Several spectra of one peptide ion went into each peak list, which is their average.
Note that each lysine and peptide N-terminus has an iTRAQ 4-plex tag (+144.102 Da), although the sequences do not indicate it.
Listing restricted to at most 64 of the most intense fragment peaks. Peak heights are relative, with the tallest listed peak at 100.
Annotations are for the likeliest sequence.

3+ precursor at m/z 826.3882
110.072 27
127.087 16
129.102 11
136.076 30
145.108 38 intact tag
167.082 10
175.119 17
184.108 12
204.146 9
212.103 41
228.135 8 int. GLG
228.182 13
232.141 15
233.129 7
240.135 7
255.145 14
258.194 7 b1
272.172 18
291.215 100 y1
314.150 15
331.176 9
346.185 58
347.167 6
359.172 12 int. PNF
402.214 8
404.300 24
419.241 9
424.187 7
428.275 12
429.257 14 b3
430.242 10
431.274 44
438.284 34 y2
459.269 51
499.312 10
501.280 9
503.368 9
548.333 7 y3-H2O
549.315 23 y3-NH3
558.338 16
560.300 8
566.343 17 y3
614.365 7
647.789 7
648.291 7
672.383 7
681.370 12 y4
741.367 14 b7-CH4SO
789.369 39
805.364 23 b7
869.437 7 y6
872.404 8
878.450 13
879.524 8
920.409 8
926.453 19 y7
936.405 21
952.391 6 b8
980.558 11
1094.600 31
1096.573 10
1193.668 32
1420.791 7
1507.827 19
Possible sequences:
1. LGNM(ox)GGDM(ox)PNFAGLGGMDQFK (very likely, 85%)
2. LGNMGGDM(ox)PNFAGLGGM(ox)DQFK (long shot, 10%)
3. LGNMGGDM(ox)P(ox)NFAGLGGMDQFK (long shot, 5%)
Calculated monoisotopic mass: 2476.1429 Da; Matched intensity: 30%; Backbone bonds with an ion: 10 of 20; Residues the ladder does not order: G2-N3, M4-D7, P9-L14, G16-M17

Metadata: Material from Plasmodium falciparum was analysed. Precursor fragmentation: HCD.